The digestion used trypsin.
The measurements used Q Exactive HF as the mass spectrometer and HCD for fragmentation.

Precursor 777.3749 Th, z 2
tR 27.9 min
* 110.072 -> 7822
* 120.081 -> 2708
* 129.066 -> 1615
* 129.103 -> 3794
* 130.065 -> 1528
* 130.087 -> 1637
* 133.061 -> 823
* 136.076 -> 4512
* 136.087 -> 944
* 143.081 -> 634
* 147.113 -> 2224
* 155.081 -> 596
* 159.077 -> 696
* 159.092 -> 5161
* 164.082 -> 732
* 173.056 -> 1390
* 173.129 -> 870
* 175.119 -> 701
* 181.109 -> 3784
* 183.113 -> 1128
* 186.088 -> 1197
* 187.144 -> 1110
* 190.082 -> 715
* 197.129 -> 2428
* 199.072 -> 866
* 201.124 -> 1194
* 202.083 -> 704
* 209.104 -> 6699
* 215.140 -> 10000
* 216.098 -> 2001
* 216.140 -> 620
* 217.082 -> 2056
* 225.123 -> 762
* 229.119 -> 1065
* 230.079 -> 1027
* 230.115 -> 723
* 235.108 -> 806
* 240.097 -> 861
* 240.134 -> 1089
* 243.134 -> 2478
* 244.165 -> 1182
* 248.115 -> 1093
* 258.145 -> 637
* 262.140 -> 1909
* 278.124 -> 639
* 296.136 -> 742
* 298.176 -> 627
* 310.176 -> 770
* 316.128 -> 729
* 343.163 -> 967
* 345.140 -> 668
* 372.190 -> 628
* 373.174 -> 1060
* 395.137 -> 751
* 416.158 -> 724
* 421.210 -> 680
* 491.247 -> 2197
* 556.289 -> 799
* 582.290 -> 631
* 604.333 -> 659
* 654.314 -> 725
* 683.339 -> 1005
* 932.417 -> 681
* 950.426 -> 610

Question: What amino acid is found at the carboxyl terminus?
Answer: Lysine (K).

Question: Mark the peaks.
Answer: immonium H = 110.072, b2 = 209.104, y1-H2O = 129.103, a2 = 181.109, immonium F = 120.081, y1 = 147.113, y4 = 491.247, y2 = 262.140, y1-NH3 = 130.087, y3-NH3 = 373.174, b5 = 556.289, int C(cam)SF = 395.137, b3 = 296.136, b8-H2O = 932.417, int TQD = 345.140, y5 = 604.333, b3-H2O = 278.124, y3-H2O = 372.190, b8 = 950.426

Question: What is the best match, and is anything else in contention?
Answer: HASFLC(cam)SFITQDK (99%)

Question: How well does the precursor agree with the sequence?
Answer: Against the calculated m/z of 777.3745, the error is +0.5 ppm.

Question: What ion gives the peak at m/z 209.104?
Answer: m/z 209.104 represents b2, namely the first 2 residues (HA), charge 1+.

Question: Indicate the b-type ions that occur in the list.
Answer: b2, b3, b5 and b8.